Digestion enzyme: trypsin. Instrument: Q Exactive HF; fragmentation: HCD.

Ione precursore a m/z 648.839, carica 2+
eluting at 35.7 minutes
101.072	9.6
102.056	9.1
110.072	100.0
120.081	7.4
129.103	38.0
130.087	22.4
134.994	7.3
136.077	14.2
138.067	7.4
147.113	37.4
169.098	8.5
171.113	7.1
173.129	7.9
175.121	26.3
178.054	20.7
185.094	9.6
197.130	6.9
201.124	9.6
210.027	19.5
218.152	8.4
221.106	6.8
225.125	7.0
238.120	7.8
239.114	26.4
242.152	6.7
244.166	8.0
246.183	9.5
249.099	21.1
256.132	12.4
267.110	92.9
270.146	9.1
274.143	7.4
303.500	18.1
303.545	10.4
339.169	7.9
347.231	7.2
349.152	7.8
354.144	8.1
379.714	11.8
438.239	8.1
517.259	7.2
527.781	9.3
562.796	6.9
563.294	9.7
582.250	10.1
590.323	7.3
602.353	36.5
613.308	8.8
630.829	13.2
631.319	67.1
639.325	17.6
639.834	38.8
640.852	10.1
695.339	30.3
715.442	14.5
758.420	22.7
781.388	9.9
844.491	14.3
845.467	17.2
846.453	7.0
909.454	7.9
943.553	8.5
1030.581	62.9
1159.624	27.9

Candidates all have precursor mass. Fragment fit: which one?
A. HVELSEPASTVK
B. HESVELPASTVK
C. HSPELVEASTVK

Selected: B, HESVELPASTVK.

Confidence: good
Peak labels: 102.056 (Imm-E), 110.072 (Imm-H), 129.103 (y1-H2O), 130.087 (y1-NH3), 147.113 (y1), 169.098 (int PA), 173.129 (int TV-CO), 201.124 (int TV), 238.120 (int PAS-H2O), 239.114 (a2), 246.183 (y2), 249.099 (b2-H2O), 256.132 (int PAS), 267.110 (b2), 339.169 (b6-H2O(2+)), 347.231 (y3), 354.144 (b3), 517.259 (b10-H2O(2+)), 582.250 (b5), 602.353 (y6), 639.834 (precursor-H2O(2+)), 695.339 (b6), 715.442 (y7), 844.491 (y8), 943.553 (y9), 1030.581 (y10), 1159.624 (y11)